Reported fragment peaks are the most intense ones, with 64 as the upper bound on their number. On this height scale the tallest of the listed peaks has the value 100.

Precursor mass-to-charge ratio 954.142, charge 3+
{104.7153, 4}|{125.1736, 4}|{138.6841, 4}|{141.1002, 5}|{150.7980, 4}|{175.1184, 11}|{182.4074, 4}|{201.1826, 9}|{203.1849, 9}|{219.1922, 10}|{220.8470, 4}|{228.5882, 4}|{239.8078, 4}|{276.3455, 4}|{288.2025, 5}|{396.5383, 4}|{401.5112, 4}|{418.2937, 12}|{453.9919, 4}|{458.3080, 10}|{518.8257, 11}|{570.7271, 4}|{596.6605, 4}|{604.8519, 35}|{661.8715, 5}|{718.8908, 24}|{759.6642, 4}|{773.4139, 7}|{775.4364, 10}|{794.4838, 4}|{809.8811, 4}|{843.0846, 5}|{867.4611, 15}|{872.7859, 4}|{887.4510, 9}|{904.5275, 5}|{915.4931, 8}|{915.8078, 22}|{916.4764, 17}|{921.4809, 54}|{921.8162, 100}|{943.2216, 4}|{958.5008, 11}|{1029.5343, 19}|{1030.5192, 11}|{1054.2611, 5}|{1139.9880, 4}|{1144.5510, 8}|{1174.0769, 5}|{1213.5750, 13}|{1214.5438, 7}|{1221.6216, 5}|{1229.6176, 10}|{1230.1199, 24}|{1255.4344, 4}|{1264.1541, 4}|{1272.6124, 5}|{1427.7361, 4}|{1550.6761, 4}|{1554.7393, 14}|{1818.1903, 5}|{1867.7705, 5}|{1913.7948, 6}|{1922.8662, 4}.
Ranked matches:
1. (+304.21)-LK(+304.21)GEGDGGNLS(+79.97)DAANGEEAVLR, secure
Monoisotopic mass: 2859.4225 Da | Intensity explained: 60% | Precursor neutral mass: 2859.404 Da
Assigned peaks: 175.1184 -> y1, 288.2025 -> y2, 418.2937 -> b1, 458.3080 -> y4, 518.8257 -> b4²⁺, 604.8519 -> b6²⁺, 661.8715 -> b8²⁺, 718.8908 -> b9²⁺, 773.4139 -> y7, 775.4364 -> b10²⁺, 867.4611 -> b12-H3PO4²⁺, 887.4510 -> y8, 916.4764 -> b12²⁺, 921.4809 -> precursor-H3PO4³⁺, 921.8162 -> precursor-H3PO4³⁺ isotope, 958.5008 -> y9, 1029.5343 -> y10, 1144.5510 -> y11, 1213.5750 -> y12-H3PO4, 1554.7393 -> y16-H3PO4

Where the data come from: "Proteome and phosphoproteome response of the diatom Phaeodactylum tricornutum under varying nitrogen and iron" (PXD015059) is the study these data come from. Taxon: Phaeodactylum tricornutum. Sample conditions: material: cells; fraction: fraction 3. These spectra were measured on LTQ Orbitrap Velos.